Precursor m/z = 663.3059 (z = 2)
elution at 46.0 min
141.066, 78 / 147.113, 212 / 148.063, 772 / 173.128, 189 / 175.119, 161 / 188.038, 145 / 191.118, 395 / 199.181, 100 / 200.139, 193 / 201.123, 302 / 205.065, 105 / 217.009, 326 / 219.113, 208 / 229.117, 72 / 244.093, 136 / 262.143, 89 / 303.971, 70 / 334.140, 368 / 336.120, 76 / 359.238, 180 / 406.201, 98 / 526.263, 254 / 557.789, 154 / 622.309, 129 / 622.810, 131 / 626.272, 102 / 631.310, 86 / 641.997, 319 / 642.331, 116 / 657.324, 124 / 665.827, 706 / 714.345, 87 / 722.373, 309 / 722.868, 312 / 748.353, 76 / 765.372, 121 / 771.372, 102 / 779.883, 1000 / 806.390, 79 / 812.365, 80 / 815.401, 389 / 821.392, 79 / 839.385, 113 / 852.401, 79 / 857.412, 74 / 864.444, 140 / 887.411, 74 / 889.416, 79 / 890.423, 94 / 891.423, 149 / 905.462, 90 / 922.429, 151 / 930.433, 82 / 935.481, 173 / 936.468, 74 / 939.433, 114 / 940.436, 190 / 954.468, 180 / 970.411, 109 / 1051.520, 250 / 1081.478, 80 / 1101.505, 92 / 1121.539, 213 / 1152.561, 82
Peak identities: 141.066 is b2-64, 147.113 is y1, 205.065 is b2, 262.143 is y2, 626.272 is y11-17^2, 748.353 is y6-17, 765.372 is y6, 864.444 is y7, 935.481 is y8, 1121.539 is y10
Putative peptide: GM[Oxidation]GEAVQEFVDK (prob. 90%)
Modifications: oxidation on M2
Formula: C56H88N14O21S
Mass error: +0.2 ppm
Share of listed intensity explained: 11%
Cleavages seen: 6 of 11
Protein match: Double-strand break repair protein (MRE11, A0AAA9TNG2)
Residues: 479-490
Species: Bos taurus
Observed mass: 1324.597 Da

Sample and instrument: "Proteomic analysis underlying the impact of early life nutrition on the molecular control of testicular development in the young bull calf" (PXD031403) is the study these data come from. Taxonomy: Bos taurus. Sample conditions: material: testes parenchyma. Digestion of the proteins employed trypsin. Instrument: Q Exactive; fragmentation: HCD.